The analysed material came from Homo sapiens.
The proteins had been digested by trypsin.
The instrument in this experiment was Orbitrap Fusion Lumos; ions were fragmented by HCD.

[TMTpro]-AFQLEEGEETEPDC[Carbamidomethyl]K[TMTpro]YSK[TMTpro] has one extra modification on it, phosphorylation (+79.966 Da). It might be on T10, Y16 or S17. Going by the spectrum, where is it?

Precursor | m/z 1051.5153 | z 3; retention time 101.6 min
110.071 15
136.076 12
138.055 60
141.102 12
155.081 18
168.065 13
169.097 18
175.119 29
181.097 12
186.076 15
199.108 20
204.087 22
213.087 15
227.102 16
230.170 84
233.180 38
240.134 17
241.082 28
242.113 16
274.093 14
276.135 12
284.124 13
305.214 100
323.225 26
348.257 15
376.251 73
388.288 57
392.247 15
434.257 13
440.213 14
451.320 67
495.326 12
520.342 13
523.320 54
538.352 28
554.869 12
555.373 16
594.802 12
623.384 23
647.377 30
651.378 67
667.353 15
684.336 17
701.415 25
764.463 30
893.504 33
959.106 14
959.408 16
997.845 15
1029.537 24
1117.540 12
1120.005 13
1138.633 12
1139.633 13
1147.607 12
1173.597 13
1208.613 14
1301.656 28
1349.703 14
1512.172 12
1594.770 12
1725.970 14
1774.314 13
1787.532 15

Modification at T10 explains y5++ at 647.377 and y3 at 701.415; modification at Y16 does not. When tested against y2 at 538.352, y5++ at 647.377 and y3 at 701.415, the placement at T10 holds and the placement at S17 does not. The peptide is [TMTpro]-AFQLEEGEET[Phospho]EPDC[Carbamidomethyl]K[TMTpro]YSK[TMTpro]; the site is T10.

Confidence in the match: almost certain, 99%
Assignments:
y1 451.320
y2 538.352
y3 701.415
y5++ 647.377
b1 376.251
b2 523.320
b3 651.378
b4 764.463
b5 893.504
b8 1208.613
y2-H2O 520.342
a1 348.257
a2 495.326
a3 623.384
immonium Y 136.076
intact tag 305.214